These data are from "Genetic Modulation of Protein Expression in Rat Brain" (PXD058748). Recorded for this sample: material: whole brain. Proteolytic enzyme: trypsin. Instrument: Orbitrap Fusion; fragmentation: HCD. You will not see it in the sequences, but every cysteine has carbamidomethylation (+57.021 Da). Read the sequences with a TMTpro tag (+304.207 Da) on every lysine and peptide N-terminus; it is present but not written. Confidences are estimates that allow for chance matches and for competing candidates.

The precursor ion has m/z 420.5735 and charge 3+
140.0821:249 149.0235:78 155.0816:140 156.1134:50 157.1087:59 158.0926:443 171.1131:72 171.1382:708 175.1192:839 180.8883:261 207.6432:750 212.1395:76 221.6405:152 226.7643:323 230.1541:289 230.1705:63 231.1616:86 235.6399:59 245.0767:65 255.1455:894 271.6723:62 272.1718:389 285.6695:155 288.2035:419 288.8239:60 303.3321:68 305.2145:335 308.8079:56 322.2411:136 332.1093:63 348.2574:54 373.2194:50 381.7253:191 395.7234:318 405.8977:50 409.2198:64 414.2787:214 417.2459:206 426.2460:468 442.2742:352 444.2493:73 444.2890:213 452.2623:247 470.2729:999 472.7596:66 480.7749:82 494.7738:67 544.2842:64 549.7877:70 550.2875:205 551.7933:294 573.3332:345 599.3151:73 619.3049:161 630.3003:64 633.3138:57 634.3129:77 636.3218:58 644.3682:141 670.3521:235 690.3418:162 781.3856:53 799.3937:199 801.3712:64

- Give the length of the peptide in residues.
  A total of 8 residues.

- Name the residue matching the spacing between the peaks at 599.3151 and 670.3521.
  Here the gap is 71.0370, a match for alanine (A) with its residue mass of 71.0371.

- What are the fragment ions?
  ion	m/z
y1-H2O	157.11
y1-NH3	158.09
y1	175.12
b1²⁺	231.16
y4²⁺	235.64
y2-NH3	255.15
y2	272.17
intact tag	305.21
y3	373.22
b4²⁺	395.72
b5²⁺	444.25
y4-H2O	452.26
y4	470.27
b6²⁺	494.77
b2-NH3	573.33
y5	599.32
b3-NH3	644.37
y6	670.35
y7-H2O	781.39
y7	799.39

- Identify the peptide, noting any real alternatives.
  REAEPTPR
Chance of being right: 0.99

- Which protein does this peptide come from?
  Ubiquitin carboxyl-terminal hydrolase 39 (Usp39, A6IAA2), residues 52 to 59.

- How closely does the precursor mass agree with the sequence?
  Calc. m/z 420.5724, error +2.6 ppm.

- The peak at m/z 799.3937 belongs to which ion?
  The peak at m/z 799.3937 belongs to y7, i.e. the last 7 residues (EAEPTPR), charge 1+.